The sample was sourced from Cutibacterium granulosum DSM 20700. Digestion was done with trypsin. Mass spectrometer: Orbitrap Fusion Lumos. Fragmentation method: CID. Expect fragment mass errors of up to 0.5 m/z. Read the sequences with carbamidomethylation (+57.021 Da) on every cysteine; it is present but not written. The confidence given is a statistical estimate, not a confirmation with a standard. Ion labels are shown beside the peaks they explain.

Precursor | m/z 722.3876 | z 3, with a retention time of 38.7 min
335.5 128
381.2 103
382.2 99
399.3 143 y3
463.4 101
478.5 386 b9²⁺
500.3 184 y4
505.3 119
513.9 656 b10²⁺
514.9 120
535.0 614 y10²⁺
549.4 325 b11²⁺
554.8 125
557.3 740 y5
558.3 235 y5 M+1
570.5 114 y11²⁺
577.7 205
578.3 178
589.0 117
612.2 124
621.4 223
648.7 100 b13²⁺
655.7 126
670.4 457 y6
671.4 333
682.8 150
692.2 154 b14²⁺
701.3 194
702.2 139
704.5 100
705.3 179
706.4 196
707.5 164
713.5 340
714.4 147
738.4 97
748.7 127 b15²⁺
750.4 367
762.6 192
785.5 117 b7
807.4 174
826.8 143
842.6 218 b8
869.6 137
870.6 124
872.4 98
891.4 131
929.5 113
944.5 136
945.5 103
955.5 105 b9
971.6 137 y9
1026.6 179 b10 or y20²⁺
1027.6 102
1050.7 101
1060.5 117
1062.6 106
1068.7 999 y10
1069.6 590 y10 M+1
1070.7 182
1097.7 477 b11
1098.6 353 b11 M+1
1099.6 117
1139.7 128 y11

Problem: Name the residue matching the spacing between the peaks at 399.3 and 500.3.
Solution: The spacing of 101.0 matches threonine (T), whose residue mass is 101.0.

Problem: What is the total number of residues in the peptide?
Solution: 21 amino acid residues.

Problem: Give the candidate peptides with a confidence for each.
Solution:
1) IRPEAM[Oxidation]AGLAAPTSILGTSHR | 99%

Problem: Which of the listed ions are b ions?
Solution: b7, b8, b9, b10, b11, b13, b14 and b15.

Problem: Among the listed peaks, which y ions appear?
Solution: y3, y4, y5, y6, y9, y10 and y11.

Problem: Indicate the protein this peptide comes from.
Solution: Phosphoserine aminotransferase (serC, A0A9X5LTG5), residues 32 to 52.